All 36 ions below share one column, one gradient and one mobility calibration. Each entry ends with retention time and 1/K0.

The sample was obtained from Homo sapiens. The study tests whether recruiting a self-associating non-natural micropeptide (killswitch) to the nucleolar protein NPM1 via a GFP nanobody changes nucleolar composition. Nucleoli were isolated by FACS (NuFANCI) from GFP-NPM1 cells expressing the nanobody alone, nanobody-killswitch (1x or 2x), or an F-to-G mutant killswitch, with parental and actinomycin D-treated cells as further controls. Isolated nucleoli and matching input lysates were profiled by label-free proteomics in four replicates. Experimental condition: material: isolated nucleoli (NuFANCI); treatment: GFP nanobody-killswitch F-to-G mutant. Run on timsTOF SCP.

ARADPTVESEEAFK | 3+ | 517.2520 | 20.5 min | 0.821
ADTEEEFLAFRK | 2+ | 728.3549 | 33.7 min | 1.009
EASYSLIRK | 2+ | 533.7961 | 18.9 min | 0.850
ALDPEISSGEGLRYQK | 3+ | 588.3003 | 28.0 min | 0.859
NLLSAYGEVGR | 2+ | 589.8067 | 34.1 min | 0.895
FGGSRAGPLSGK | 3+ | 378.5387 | 15.8 min | 0.721
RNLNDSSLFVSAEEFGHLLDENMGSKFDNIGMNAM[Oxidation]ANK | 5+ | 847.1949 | 59.2 min | 1.041
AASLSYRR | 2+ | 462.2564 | 12.6 min | 0.809
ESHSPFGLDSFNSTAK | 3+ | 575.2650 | 34.2 min | 0.815
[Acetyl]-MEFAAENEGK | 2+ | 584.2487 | 32.1 min | 0.923
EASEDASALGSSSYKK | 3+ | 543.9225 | 14.9 min | 0.840
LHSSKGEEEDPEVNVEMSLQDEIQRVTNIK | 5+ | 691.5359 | 50.1 min | 0.947
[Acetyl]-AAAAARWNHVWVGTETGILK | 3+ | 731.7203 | 46.0 min | 0.921
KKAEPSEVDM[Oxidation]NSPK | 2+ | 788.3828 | 11.0 min | 1.015
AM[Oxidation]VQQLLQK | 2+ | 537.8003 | 31.2 min | 0.872
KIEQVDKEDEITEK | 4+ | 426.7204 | 15.1 min | 0.747
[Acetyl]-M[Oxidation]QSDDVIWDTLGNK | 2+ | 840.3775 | 46.7 min | 1.112
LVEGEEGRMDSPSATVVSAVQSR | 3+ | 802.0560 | 32.1 min | 0.954
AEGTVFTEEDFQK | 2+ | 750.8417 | 31.1 min | 0.980
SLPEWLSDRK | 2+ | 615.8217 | 32.5 min | 0.916
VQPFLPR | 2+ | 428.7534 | 29.0 min | 0.759
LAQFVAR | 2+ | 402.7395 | 21.4 min | 0.746
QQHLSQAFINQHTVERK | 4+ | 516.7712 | 19.4 min | 0.760
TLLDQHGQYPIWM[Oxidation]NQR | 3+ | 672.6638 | 36.0 min | 0.831
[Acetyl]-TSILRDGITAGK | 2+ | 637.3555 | 27.5 min | 0.956
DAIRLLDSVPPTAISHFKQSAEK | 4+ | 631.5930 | 42.6 min | 0.891
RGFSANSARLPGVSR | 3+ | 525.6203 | 23.0 min | 0.830
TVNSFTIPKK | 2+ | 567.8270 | 21.7 min | 0.874
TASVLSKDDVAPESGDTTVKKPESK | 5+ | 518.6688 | 19.1 min | 0.827
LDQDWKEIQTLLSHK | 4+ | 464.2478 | 44.1 min | 0.706
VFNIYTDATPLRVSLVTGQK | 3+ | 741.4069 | 47.7 min | 0.896
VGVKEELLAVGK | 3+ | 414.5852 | 30.2 min | 0.725
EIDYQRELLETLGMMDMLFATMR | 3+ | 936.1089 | 64.8 min | 1.156
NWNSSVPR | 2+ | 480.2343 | 19.1 min | 0.787
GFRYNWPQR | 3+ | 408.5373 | 26.4 min | 0.688
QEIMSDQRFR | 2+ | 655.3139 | 19.4 min | 0.949